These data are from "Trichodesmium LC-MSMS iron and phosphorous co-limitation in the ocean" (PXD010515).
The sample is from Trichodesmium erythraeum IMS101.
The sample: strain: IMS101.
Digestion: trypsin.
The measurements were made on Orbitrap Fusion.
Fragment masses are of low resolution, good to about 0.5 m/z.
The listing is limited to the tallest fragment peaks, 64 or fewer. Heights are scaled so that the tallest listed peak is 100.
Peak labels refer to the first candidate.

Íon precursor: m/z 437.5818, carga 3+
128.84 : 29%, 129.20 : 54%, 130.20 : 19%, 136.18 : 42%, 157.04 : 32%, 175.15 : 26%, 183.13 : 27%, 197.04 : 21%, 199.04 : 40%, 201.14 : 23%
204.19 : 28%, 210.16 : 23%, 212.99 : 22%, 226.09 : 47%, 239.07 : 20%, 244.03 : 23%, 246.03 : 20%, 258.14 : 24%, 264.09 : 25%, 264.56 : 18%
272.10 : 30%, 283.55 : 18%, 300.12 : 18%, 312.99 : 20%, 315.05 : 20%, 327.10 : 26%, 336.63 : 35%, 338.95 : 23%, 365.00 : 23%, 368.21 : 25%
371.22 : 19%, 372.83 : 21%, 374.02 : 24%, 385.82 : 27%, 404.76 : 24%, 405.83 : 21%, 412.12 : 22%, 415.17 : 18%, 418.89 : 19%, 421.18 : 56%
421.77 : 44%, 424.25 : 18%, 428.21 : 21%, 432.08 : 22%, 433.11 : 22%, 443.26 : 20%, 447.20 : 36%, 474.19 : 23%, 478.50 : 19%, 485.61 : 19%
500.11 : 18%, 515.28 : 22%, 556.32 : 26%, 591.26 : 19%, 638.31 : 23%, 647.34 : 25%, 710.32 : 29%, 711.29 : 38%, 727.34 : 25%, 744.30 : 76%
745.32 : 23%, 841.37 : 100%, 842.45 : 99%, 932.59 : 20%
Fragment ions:
204.19 y(2)
447.20 y(4)
647.34 y(6)
744.30 y(7)
372.83 y(7)++
841.37 y(8)
421.18 y(8)++
485.61 y(9)++
433.11 b(8)++
129.20 y(1)-H2O
199.04 a(2)
745.32 y(7) M+1
Call: ILDKPPSLNEGK
Confidence: 75%
Alternatives: ENPQIVQELLK, probability 15%
Neutral mass: 1309.724 Da